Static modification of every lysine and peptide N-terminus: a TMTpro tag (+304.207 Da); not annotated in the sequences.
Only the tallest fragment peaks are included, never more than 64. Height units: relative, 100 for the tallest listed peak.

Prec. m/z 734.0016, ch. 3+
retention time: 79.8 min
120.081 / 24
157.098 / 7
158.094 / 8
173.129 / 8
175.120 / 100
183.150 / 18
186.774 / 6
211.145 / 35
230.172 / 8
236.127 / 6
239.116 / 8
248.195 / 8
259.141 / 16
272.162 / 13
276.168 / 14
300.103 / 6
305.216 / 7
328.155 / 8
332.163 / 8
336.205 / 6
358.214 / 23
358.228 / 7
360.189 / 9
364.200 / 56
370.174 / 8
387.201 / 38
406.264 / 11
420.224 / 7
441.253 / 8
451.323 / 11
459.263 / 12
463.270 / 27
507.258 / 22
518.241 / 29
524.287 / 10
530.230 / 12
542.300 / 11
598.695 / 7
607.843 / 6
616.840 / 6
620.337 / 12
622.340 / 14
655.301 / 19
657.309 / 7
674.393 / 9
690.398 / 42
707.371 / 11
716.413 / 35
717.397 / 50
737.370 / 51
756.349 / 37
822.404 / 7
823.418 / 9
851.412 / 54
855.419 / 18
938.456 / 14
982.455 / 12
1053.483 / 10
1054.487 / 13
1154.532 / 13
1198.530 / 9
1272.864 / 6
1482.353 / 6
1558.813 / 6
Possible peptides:
1. TSEDNMTDM[+15.9949]VTHMPDR	98%
Modified residues: oxidation on M9 | Formula: C81[13C]7H143N23[15N]2O34S3 | Monoisotopic mass: 2198.9567 Da | Error: +11.9 ppm | Bonds covered: 12 of 15 | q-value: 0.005 | Precursor neutral mass: 2198.983 Da | Order taken from the database: S2-E3, T7-D8, P14-D15
Labelled peaks:
120.081 / 24 none
157.098 / 7 none
158.094 / 8 y1-NH3+
173.129 / 8 none
175.120 / 100 y1+
183.150 / 18 none
186.774 / 6 none
211.145 / 35 none
230.172 / 8 none
236.127 / 6 none
239.116 / 8 none
248.195 / 8 none
259.141 / 16 none
272.162 / 13 none
276.168 / 14 none
300.103 / 6 none
305.216 / 7 cleaved tag
328.155 / 8 y5++
332.163 / 8 none
336.205 / 6 none
358.214 / 23 none
358.228 / 7 none
360.189 / 9 none
364.200 / 56 none
370.174 / 8 y3-NH3+
387.201 / 38 y3+
406.264 / 11 b1+
420.224 / 7 none
441.253 / 8 none
451.323 / 11 none
459.263 / 12 none
463.270 / 27 none
507.258 / 22 none
518.241 / 29 y4+
524.287 / 10 none
530.230 / 12 none
542.300 / 11 none
598.695 / 7 none
607.843 / 6 none
616.840 / 6 none
620.337 / 12 none
622.340 / 14 b3+
655.301 / 19 y5+
657.309 / 7 none
674.393 / 9 none
690.398 / 42 none
707.371 / 11 none
716.413 / 35 none
717.397 / 50 none
737.370 / 51 b4+
756.349 / 37 y6+
822.404 / 7 none
823.418 / 9 a5+
851.412 / 54 b5+
855.419 / 18 y7+
938.456 / 14 y8-CH4SO+
982.455 / 12 b6+
1053.483 / 10 y9-CH4SO+
1054.487 / 13 y9-CH4SO+ 13C
1154.532 / 13 y10-CH4SO+
1198.530 / 9 b8+
1272.864 / 6 none
1482.353 / 6 none
1558.813 / 6 none

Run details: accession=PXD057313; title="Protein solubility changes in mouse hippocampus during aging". Taxonomy: Mus musculus. Sample conditions: run type: fraction series; material: hippocampus; fraction: 15. Proteolysis: trypsin. Instrument used: Orbitrap Exploris 480. Fragmentation used: HCD.